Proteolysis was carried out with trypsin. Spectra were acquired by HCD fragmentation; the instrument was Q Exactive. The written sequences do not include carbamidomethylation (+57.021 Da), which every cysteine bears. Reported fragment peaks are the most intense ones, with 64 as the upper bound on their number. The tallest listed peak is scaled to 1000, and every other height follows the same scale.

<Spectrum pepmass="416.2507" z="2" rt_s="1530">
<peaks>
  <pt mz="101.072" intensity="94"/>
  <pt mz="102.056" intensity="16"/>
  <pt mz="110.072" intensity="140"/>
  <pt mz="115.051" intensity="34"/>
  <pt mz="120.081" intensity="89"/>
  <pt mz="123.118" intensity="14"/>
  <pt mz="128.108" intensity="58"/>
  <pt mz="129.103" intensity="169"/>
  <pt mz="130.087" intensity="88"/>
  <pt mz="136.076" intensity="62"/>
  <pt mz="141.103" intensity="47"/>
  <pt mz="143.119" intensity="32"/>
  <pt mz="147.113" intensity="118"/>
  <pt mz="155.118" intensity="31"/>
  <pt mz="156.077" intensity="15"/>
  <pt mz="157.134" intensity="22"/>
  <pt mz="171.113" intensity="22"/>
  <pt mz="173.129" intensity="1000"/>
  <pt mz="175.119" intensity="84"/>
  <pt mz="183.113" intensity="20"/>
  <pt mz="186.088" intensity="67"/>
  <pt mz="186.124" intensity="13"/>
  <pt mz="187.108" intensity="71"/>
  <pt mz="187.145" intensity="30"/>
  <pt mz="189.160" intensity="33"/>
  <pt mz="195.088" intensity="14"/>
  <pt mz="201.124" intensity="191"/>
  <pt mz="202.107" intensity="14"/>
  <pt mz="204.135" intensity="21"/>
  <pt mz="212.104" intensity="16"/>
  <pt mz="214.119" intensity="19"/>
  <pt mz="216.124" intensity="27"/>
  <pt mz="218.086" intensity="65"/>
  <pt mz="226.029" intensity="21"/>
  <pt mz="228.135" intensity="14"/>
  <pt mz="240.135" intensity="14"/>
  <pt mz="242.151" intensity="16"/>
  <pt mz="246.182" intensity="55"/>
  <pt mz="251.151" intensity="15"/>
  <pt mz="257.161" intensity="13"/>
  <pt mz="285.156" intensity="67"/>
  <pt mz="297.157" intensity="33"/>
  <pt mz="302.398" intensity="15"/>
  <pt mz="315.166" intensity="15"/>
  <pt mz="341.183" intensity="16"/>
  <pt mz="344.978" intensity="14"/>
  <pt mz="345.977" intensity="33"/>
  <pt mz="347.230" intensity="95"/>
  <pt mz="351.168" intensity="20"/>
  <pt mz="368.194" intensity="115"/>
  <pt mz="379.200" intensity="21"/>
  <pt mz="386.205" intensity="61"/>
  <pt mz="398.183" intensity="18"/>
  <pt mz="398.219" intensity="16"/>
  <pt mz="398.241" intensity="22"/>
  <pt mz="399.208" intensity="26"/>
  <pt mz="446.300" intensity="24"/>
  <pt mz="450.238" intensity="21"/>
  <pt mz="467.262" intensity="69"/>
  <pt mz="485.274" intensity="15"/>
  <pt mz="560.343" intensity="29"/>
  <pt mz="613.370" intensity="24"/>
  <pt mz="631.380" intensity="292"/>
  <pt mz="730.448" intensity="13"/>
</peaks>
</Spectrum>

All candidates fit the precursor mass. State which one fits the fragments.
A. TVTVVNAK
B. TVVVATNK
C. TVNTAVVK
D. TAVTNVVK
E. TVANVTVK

Answer: E (TVANVTVK). The matched b and y ions number 4 for A, 4 for B, 6 for C, 4 for D and 10 for E.

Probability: 0.99
Fragment matches:
129.10,y1-H2O
130.09,y1-NH3
143.12,int(VA-CO)
147.11,y1
171.11,int(VA)
173.13,a2
183.11,b2-H2O
186.09,int(AN)
186.12,int(NV-CO)
201.12,b2
214.12,int(NV)
246.18,y2
285.16,int(VAN)
297.16,int(NVT-H2O)
315.17,int(NVT)
347.23,y3
368.19,b4-H2O
386.21,b4
446.30,y4
467.26,b5-H2O
485.27,b5
560.34,y5
613.37,y6-H2O
631.38,y6
730.45,y7